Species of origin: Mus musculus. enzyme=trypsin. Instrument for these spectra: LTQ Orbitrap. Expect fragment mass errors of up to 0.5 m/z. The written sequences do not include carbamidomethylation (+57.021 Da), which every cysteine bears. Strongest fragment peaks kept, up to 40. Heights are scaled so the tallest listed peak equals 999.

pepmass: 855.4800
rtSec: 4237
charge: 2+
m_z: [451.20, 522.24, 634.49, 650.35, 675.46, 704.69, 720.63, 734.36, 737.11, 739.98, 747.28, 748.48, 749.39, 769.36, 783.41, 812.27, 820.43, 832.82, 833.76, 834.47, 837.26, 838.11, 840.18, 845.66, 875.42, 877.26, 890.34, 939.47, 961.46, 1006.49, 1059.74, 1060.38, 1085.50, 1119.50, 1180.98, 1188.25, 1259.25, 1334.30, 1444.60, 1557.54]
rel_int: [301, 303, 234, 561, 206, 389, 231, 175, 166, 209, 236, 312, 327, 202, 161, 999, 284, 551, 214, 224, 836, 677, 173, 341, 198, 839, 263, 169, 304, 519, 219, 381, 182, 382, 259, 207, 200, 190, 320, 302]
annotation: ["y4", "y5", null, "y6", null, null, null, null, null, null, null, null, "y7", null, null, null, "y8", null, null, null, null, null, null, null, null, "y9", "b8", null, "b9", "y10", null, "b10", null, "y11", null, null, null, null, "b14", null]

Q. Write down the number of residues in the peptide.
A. 16 residues long.

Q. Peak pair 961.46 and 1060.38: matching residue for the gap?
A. The gap comes to 98.92. The residue that fits is valine (V), residue mass 99.07.

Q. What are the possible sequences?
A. VIYQSLEGAVQAGQLK(+6.02)
Reliability: confident, 99%

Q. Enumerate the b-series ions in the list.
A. b8, b9, b10 and b14.

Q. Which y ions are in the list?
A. y4, y5, y6, y7, y8, y9, y10 and y11.